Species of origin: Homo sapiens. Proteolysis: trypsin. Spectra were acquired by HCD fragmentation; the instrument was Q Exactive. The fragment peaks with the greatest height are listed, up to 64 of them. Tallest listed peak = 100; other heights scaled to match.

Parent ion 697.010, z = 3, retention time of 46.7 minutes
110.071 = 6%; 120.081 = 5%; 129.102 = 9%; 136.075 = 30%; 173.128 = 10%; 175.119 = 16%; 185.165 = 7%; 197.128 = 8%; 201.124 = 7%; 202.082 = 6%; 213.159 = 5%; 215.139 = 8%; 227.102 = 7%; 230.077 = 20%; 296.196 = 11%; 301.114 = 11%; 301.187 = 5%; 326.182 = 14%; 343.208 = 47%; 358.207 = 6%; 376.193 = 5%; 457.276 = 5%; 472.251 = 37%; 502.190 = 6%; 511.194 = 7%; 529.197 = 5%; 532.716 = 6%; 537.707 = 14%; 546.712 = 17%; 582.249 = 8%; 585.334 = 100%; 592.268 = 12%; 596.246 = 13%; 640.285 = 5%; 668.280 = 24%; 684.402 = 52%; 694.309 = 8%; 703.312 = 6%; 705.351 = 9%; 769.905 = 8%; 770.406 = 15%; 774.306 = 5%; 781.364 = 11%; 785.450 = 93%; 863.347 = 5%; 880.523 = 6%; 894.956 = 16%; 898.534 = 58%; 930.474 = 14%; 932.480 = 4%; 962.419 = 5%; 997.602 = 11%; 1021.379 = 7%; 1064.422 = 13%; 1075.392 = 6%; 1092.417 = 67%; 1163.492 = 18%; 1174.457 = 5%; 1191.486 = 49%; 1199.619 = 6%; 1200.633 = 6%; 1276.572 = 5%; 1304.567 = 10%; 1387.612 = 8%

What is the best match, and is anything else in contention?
{"NDAGMREC(cam)SAVLTVLEPAR": "99%"}

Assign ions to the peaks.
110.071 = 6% [unknown]; 120.081 = 5% [unknown]; 129.102 = 9% [unknown]; 136.075 = 30% [unknown]; 173.128 = 10% [internal TV-CO]; 175.119 = 16% [y1]; 185.165 = 7% [internal VL-CO]; 197.128 = 8% [internal LT-H2O]; 201.124 = 7% [internal TV]; 202.082 = 6% [a2]; 213.159 = 5% [internal VL]; 215.139 = 8% [internal LT]; 227.102 = 7% [internal EP]; 230.077 = 20% [b2]; 296.196 = 11% [unknown]; 301.114 = 11% [b3]; 301.187 = 5% [unknown]; 326.182 = 14% [y3-NH3]; 343.208 = 47% [y3]; 358.207 = 6% [unknown]; 376.193 = 5% [unknown]; 457.276 = 5% [unknown]; 472.251 = 37% [y4]; 502.190 = 6% [b9-H2O²⁺]; 511.194 = 7% [b9²⁺]; 529.197 = 5% [unknown]; 532.716 = 6% [unknown]; 537.707 = 14% [b10-H2O²⁺]; 546.712 = 17% [b10²⁺]; 582.249 = 8% [unknown]; 585.334 = 100% [y5]; 592.268 = 12% [unknown]; 596.246 = 13% [b11²⁺]; 640.285 = 5% [unknown]; 668.280 = 24% [unknown]; 684.402 = 52% [y6]; 694.309 = 8% [b13-H2O²⁺]; 703.312 = 6% [b13²⁺]; 705.351 = 9% [unknown]; 769.905 = 8% [unknown]; 770.406 = 15% [unknown]; 774.306 = 5% [unknown]; 781.364 = 11% [unknown]; 785.450 = 93% [y7]; 863.347 = 5% [unknown]; 880.523 = 6% [y8-H2O]; 894.956 = 16% [y16²⁺]; 898.534 = 58% [y8]; 930.474 = 14% [y17²⁺]; 932.480 = 4% [unknown]; 962.419 = 5% [unknown]; 997.602 = 11% [y9]; 1021.379 = 7% [b9]; 1064.422 = 13% [a10]; 1075.392 = 6% [b10-NH3]; 1092.417 = 67% [b10]; 1163.492 = 18% [a11]; 1174.457 = 5% [b11-NH3]; 1191.486 = 49% [b11]; 1199.619 = 6% [unknown]; 1200.633 = 6% [unknown]; 1276.572 = 5% [a12]; 1304.567 = 10% [b12]; 1387.612 = 8% [b13-H2O]

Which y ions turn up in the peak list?
y1, y3, y4, y5, y6, y7, y8, y9, y16 and y17.